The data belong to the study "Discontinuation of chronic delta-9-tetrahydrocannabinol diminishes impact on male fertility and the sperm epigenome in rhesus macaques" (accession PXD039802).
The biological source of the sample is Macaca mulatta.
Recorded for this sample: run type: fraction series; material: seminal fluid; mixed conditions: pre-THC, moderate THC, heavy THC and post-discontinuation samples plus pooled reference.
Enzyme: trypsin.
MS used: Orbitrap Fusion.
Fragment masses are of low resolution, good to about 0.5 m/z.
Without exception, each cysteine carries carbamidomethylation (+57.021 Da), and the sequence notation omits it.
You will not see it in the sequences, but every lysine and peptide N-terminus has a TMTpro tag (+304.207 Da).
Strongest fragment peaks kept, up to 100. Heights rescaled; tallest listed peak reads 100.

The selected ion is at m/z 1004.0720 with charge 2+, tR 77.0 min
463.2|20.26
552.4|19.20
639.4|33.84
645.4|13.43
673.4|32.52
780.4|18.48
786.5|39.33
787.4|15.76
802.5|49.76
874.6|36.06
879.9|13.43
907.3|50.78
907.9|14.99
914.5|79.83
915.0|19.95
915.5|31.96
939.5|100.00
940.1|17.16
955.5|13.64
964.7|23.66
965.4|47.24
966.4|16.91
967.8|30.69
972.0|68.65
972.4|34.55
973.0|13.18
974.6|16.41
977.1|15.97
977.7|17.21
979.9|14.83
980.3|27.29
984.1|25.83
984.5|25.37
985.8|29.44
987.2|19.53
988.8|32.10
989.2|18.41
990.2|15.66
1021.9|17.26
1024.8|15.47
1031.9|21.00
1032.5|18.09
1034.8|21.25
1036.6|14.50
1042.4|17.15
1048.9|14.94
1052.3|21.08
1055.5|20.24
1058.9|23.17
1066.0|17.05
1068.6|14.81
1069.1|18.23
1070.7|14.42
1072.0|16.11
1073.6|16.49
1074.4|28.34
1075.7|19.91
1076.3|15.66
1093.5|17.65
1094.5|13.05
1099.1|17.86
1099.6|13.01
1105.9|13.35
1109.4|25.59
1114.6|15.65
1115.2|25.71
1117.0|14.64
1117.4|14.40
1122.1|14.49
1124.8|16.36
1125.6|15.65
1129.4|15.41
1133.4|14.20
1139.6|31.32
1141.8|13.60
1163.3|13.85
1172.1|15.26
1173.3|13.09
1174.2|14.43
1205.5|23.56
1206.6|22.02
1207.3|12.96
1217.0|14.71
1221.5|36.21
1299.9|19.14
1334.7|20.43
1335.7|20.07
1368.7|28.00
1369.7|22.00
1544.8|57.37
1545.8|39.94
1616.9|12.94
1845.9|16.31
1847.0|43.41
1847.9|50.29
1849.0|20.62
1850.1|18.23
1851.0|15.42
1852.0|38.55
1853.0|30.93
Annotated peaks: 552.4 y2, 639.4 y3, 802.5 y4, 965.4 y5, 1093.5 y6, 1221.5 y7, 1334.7 y8, 1544.8 y10, 463.2 b2, 673.4 b4, 786.5 b5, 914.5 b6, 1042.4 b7, 1205.5 b8, 1368.7 b9, 645.4 a4, 787.4 b5 isotope, 966.4 y5 isotope, 1094.5 y6 isotope, 1206.6 b8 isotope, 1335.7 y8 isotope, 1369.7 b9 isotope, 1545.8 y10 isotope
Best hit: SAPILQQYYSTK
How sure: firm
Formula: C80[13C]14H149N17[15N]4O26 | Error: -2.0 ppm | Explained intensity: 29% | Precursor neutral mass: 2006.129 Da